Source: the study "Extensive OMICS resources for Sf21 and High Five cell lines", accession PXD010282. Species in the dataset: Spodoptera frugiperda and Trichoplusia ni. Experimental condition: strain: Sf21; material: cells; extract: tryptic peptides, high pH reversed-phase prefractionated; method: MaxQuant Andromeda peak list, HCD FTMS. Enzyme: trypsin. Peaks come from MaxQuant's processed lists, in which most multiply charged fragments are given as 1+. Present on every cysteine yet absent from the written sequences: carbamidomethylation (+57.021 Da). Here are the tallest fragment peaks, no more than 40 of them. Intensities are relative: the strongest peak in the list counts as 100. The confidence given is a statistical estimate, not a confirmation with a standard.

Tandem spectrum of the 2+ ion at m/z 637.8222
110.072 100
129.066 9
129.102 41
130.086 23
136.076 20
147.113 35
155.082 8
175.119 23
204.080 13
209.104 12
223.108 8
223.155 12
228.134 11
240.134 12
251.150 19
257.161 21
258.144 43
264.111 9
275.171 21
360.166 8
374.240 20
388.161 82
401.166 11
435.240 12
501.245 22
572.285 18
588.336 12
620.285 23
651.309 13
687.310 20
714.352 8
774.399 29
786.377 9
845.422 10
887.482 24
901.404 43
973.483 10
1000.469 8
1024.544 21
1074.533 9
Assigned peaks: 110.072 -> H immonium; 129.102 -> y1-H2O; 130.086 -> y1-NH3; 136.076 -> Y immonium; 147.113 -> y1; 228.134 -> internal VQ; 257.161 -> y2-H2O; 258.144 -> y2-NH3; 275.171 -> y2; 360.166 -> a3; 374.240 -> y3; 388.161 -> b3; 401.166 -> internal ADVD; 435.240 -> y8-H2O 2+; 501.245 -> b4; 572.285 -> b5; 588.336 -> y5; 687.310 -> b6; 774.399 -> y7; 786.377 -> b7; 887.482 -> y8; 901.404 -> b8; 1000.469 -> b9
Best candidate: YAH[Oxidation]LADVDVQK
Match probability: 0.50
Close rivals: none